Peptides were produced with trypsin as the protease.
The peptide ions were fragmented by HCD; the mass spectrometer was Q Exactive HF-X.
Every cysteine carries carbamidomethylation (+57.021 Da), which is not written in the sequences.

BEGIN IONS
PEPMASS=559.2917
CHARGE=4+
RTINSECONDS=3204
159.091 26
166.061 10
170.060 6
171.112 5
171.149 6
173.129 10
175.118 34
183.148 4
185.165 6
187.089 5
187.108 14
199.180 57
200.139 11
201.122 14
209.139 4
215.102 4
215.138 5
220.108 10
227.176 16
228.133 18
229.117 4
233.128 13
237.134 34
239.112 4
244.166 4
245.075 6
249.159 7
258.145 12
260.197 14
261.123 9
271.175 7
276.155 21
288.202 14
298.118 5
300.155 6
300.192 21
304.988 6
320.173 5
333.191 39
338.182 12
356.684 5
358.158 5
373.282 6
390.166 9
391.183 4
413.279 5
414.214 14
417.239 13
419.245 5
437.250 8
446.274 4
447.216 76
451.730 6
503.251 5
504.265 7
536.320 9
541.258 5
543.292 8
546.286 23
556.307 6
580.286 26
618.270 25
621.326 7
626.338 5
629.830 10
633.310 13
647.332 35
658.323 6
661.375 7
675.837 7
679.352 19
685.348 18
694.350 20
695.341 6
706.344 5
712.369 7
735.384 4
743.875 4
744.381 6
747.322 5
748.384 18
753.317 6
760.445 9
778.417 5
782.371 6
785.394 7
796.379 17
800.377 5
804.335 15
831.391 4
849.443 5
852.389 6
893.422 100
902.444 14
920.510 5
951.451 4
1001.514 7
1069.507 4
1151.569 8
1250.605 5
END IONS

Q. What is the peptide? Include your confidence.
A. VHTVVVSAQHAEEVTTEELR (99%)

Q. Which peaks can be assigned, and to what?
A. 175.118 (y1), 288.202 (y2), 417.239 (y3), 546.286 (y4), 647.332 (y5), 748.384 (y6), 800.377 (y14(2+)), 712.369 (y19(3+)), 237.134 (b2), 338.182 (b3), 437.250 (b4), 536.320 (b5), 629.830 (b12(2+)), 694.350 (b13(2+)), 743.875 (b14(2+)), 271.175 (y2-17), 580.286 (y10-17(2+)), 320.173 (b3-18), 419.245 (b4-18), 556.307 (b11-18(2+)), 621.326 (b12-17(2+)), 685.348 (b13-18(2+)), 785.394 (b15-18(2+)), 209.139 (a2), 258.145 (int. VSA), 300.192 (int. TVV), 358.158 (int. EEV), 744.381 (b14(2+) 13C)